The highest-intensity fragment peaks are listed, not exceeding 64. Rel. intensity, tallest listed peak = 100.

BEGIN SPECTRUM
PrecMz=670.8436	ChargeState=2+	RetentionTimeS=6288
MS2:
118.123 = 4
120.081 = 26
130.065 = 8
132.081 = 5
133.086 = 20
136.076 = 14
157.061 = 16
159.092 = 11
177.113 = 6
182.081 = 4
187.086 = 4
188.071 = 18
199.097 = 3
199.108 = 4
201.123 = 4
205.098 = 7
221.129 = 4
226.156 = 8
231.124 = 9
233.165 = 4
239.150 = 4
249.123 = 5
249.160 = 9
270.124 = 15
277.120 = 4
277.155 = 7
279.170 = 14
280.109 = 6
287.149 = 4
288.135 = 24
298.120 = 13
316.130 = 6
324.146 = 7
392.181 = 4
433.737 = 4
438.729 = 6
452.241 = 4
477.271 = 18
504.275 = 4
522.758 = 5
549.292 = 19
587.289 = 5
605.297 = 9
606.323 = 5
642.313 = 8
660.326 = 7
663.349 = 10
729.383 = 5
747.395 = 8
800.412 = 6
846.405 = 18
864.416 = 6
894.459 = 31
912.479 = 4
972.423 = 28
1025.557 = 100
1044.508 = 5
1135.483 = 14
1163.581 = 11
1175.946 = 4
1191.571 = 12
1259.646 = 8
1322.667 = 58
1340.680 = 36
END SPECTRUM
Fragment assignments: y2 at 279.170, y4 at 477.271, y5 at 663.349, y6 at 800.412, y8 at 1025.557, y9 2+ at 606.323, b2 at 316.130, b6 at 864.416, b9 2+ at 605.297, y8-H2O 2+ at 504.275, b2-H2O at 298.120, b5-H2O at 660.326, b6-H2O at 846.405, b8-H2O at 1044.508, b8-H2O 2+ at 522.758, b9-H2O at 1191.571, a2 at 288.135, parent at 1340.680, internal KHW at 452.241, internal WPKH at 549.292, internal PKHWPT at 747.395, imm F at 120.081, imm W at 159.092
Hits:
1. EWPKHWPTFI [0.99]
Modifications: none
Intensity explained: 48%
Bond coverage: 7 of 9
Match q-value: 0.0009
Taxon: Homo sapiens
Neutral mass: 1339.673 Da
Residues the ladder does not order: P3-K4, P7-T8

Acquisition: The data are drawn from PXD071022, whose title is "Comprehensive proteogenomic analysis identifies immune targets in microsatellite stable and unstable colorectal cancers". Taxonomy: Homo sapiens. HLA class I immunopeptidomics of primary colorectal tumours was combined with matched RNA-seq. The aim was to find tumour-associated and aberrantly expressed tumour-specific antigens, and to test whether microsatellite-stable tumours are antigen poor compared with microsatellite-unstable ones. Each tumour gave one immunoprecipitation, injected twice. Experimental condition: material: primary tumor tissue (sigmoid colon); clinical group: colon adenocarcinoma; extract: HLA class I peptides (W6/32 immunoprecipitation). A protease was not used on the sample before the peptides were measured. What were the spectra measured on? Orbitrap Ascend.